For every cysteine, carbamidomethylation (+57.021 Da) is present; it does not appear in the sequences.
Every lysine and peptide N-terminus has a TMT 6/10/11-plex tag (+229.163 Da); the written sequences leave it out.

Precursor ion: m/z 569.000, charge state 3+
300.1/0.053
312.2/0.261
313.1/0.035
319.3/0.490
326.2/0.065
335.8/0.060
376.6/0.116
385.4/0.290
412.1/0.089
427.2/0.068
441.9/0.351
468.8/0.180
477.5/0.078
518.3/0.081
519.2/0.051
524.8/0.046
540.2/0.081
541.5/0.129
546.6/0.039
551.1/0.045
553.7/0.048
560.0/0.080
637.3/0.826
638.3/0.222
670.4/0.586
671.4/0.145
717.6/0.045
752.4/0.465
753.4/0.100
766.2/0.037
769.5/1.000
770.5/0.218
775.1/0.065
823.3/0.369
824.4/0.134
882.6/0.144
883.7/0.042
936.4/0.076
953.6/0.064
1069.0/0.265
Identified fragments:
312.2,y2
427.2,y3
540.2,y4
637.3,y5
319.3,y5^2
752.4,y6
376.6,y6^2
823.3,y7
412.1,y7^2
936.4,y8
518.3,y9^2
541.5,b3
670.4,b4
769.5,b5
385.4,b5^2
882.6,b6
441.9,b6^2
953.6,b7
477.5,b7^2
638.3,y5 13C
671.4,b4 13C
753.4,y6 13C
770.5,b5 13C
824.4,y7 13C
883.7,b6 13C
Best candidate: VLVEVLADPLDHR
Confidence: 99%
PTMs: only the fixed ones
Elemental formula: C74[13C]4H130N19[15N]O22
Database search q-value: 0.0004
Source protein: Triggering receptor expressed on myeloid cells 2 (TREM2, Q9NZC2)
Taxon: Homo sapiens
Residues whose order the peaks leave open: V1-V3, H12-R13

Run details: Source organism: Homo sapiens. Digestion protease: trypsin. Peptides were fragmented with CID and the spectra were recorded on Orbitrap Fusion Lumos. Low-resolution MS/MS; allow 0.5 m/z on fragment masses.